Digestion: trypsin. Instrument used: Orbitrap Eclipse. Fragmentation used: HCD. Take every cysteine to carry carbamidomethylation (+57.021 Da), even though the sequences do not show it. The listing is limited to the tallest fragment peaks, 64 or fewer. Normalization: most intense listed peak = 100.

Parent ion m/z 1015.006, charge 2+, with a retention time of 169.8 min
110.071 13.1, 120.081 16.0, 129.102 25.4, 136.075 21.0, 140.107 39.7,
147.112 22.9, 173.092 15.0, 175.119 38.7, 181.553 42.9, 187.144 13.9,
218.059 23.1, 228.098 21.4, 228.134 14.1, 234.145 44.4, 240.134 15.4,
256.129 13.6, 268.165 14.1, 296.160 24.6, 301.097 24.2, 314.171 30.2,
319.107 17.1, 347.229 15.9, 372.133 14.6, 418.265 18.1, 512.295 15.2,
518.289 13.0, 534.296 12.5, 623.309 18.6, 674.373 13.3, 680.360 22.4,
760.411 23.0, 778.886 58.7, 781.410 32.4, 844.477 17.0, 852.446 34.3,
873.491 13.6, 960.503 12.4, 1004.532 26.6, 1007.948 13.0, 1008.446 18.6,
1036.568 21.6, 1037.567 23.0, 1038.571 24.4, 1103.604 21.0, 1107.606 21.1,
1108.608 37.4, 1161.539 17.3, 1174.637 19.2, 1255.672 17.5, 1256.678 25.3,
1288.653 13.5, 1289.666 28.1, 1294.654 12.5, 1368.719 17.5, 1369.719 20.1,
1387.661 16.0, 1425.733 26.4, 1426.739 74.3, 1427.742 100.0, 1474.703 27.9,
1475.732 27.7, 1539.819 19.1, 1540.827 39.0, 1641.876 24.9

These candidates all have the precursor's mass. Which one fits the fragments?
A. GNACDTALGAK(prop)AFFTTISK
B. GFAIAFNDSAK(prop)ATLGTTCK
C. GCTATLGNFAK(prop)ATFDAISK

C
The b and y ion matches total 3 for A, 2 for B and 13 for C.

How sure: fairly high
What each peak is:
234.145 y2
852.446 y8
781.410 y7
1425.733 y13
129.102 y1-H2O
1038.571 y9 2nd isotope
301.097 b3-H2O
218.059 b2
1037.567 y9 isotope
147.112 y1
680.360 y6
1036.568 y9
1107.606 y10
1369.719 y12 isotope
418.265 y4
1368.719 y12
319.107 b3
120.081 imm F
347.229 y3
372.133 b4-H2O